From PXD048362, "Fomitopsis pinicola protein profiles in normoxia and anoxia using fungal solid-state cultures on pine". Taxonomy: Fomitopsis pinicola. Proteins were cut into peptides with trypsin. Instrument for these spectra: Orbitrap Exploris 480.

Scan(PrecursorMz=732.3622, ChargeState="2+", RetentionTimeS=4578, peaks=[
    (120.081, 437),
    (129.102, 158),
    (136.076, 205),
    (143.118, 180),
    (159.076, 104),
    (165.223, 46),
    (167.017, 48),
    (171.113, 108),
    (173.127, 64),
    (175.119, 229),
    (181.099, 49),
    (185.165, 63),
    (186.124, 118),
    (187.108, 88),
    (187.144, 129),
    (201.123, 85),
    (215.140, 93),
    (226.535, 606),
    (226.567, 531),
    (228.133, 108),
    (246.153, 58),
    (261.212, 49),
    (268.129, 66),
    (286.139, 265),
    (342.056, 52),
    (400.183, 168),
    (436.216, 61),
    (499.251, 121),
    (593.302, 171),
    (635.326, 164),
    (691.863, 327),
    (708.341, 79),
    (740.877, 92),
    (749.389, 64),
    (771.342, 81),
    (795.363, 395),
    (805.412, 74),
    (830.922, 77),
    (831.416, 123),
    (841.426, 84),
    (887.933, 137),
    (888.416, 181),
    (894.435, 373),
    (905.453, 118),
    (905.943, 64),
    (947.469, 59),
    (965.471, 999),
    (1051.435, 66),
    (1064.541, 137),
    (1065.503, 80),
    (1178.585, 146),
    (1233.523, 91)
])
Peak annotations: 175.119 y1 +R; 593.302 y5; 708.341 y6 +D; 795.363 y7 +S; 894.435 y8 +V; 965.471 y9 +A; 1064.541 y10 +V; 1178.585 y11 +N; 286.139 b3 +DGL; 400.183 b4 +N; 499.251 b5 +V; 947.469 y9-H2O; 268.129 b3-H2O
Rank 1: DGLNVAVSDLSSMR 0.99
Modifications: none; Chemical formula: C59H102N18O23S; Theoretical neutral mass: 1462.7086 Da; Matched intensity: 38%; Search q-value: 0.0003